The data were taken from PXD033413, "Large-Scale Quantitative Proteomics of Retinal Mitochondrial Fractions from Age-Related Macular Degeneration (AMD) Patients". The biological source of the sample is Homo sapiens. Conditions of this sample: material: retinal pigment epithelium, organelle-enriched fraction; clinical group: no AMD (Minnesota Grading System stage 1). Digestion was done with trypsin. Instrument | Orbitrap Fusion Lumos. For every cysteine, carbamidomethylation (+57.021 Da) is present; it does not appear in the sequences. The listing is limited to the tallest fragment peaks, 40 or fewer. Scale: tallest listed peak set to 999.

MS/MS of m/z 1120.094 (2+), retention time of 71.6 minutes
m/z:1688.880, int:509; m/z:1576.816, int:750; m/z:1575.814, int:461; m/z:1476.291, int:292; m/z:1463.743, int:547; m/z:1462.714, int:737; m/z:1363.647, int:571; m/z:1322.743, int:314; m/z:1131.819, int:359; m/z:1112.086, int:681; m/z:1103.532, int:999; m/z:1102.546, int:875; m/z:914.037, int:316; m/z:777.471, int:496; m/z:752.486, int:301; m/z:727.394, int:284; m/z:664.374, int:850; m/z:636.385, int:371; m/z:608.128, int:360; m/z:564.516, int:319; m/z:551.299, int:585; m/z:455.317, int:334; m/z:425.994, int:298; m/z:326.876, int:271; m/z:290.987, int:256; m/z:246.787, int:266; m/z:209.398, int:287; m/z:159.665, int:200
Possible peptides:
- IGGSVHLIVNNQLGYTTPAER	60%
Fragment annotation:
m/z:1688.880, int:509, ann:y15; m/z:1576.816, int:750, ann:y14+i; m/z:1575.814, int:461, ann:y14; m/z:1476.291, int:292, ann:?; m/z:1463.743, int:547, ann:?; m/z:1462.714, int:737, ann:y13; m/z:1363.647, int:571, ann:y12; m/z:1322.743, int:314, ann:?; m/z:1131.819, int:359, ann:?; m/z:1112.086, int:681, ann:?; m/z:1103.532, int:999, ann:?; m/z:1102.546, int:875, ann:?; m/z:914.037, int:316, ann:?; m/z:777.471, int:496, ann:b8; m/z:752.486, int:301, ann:?; m/z:727.394, int:284, ann:?; m/z:664.374, int:850, ann:b7; m/z:636.385, int:371, ann:?; m/z:608.128, int:360, ann:?; m/z:564.516, int:319, ann:?; m/z:551.299, int:585, ann:b6; m/z:455.317, int:334, ann:?; m/z:425.994, int:298, ann:?; m/z:326.876, int:271, ann:?; m/z:290.987, int:256, ann:?; m/z:246.787, int:266, ann:?; m/z:209.398, int:287, ann:?; m/z:159.665, int:200, ann:?